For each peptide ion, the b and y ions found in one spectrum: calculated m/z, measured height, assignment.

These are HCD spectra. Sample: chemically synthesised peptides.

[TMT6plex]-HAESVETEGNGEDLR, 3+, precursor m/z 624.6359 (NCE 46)
175.119  0.43 y1
184.118  0.12 b1++
219.637  0.11 b2++
284.158  0.27 b3++
288.203  1.00 y2
327.674  0.33 b4++
367.229  0.72 b1
403.230  0.09 y3
438.266  0.38 b2
532.273  0.02 y4
567.309  0.51 b3
589.294  0.10 y5
654.341  0.55 b4
703.337  0.04 y6
753.409  0.09 b5
760.358  0.25 y7
882.452  0.04 b6
889.401  0.07 y8
990.449  0.06 y9
1119.491  0.02 y10

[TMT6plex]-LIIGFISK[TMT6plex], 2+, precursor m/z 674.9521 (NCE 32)
343.254  0.89 b1
376.276  0.28 y1
456.338  1.00 b2
463.308  0.44 y2
569.422  0.63 b3
576.392  0.26 y3
626.444  0.23 b4
723.460  0.22 y4
773.512  0.29 b5
780.482  0.98 y5
886.596  0.24 b6
893.566  0.90 y6
973.628  0.11 b7
1006.650  0.67 y7

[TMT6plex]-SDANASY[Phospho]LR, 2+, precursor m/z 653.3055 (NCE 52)
175.119  1.00 y1
288.203  0.14 y2
317.202  0.19 b1
432.229  0.93 b2
503.266  0.40 b3
531.233  0.07 y3
617.309  0.69 b4
688.346  0.18 b5
775.378  0.08 b6
803.345  0.02 y6
874.382  0.05 y7

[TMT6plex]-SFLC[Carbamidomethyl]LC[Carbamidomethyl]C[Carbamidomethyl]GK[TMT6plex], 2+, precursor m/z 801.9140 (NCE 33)
317.202  1.00 b1
376.276  0.56 y1
433.297  0.50 y2
464.271  0.85 b2
577.355  0.76 b3
593.328  0.51 y3
737.385  0.67 b4
753.359  0.89 y4
850.469  0.42 b5
866.443  0.48 y5
1010.500  0.20 b6
1026.473  0.71 y6
1139.557  0.30 y7
1170.531  0.10 b7
1286.626  0.25 y8

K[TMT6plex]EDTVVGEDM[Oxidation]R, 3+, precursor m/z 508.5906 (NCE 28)
175.119  0.03 y1
244.158  0.01 b2++
312.126  0.02 y5++
322.154  0.15 y2
352.195  0.30 b4++
361.661  0.31 y6++
401.729  0.15 b5++
411.195  0.03 y7++
437.181  0.07 y3
451.263  0.06 b6++
566.224  0.12 y4
602.335  0.19 b3
623.245  1.00 y5
703.382  0.61 b4
722.314  0.72 y6
802.451  0.42 b5
821.382  0.04 y7
901.519  0.01 b6

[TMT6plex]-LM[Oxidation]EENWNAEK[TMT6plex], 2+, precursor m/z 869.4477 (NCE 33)
343.254  0.76 b1
376.276  1.00 y1
490.290  0.10 b2
505.318  0.41 y2
576.355  0.45 y3
619.332  0.10 b3
690.398  0.48 y4
748.375  0.13 b4
862.418  0.28 b5
876.478  0.28 y5
990.521  0.28 y6
1048.497  0.06 b6
1119.563  0.18 y7
1162.540  0.07 b7
1233.577  0.03 b8
1248.606  0.12 y8
1362.620  0.06 b9
1395.641  0.03 y9